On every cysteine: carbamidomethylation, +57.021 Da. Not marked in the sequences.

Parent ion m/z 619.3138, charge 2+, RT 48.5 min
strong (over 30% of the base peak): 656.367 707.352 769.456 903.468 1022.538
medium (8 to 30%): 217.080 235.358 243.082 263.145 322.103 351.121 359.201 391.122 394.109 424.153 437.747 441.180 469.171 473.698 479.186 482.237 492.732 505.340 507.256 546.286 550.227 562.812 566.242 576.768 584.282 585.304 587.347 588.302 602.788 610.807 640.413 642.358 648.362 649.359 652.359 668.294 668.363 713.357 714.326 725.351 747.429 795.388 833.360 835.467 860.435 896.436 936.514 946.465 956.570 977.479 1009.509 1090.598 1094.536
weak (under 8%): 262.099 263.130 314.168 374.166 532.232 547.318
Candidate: SSM(ox)FISPLPSR
Confidence: 0.90
Molecular formula: C54H88N14O17S; Theoretical neutral mass: 1236.6173 Da; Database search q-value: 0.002; Neutral mass: 1236.613 Da; Order taken from the database: S1-M3, S6-L8, P9-R11
Ions assigned: 359.201: y3, 656.367: y6, 769.456: y7, 322.103: b3, 469.171: b4, 441.180: a4

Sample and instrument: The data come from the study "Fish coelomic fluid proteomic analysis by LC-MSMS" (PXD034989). The protease here was trypsin. Acquisition instrument: timsTOF Pro.